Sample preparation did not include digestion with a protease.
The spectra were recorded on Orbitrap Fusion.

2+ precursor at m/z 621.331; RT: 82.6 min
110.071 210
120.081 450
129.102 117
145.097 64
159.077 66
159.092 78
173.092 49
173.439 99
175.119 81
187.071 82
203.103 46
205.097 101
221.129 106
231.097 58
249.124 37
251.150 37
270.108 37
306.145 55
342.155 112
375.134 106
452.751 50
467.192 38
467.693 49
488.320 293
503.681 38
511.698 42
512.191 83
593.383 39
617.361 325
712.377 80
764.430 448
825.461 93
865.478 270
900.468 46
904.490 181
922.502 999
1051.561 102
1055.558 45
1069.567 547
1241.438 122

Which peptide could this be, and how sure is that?
ATFGTFESILR [confident]

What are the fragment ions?
175.119 (y1); 488.320 (y4); 617.361 (y5); 764.430 (y6); 865.478 (y7); 922.502 (y8); 1069.567 (y9); 173.092 (b2); 904.490 (y8-H2O); 452.751 (y8-H2O++); 1051.561 (y9-H2O); 145.097 (a2); 159.077 (int(GT)); 221.129 (int(TF-CO)); 249.124 (int(TF)); 306.145 (int(TFG)); 120.081 (imm F)
Probable co-eluting peptide: GETELKELHW (2+), giving 187.071 (b2); 205.097 (y1); 342.155 (y2); 712.377 (y5); 825.461 (y6); 900.468 (b8); 1055.558 (y8)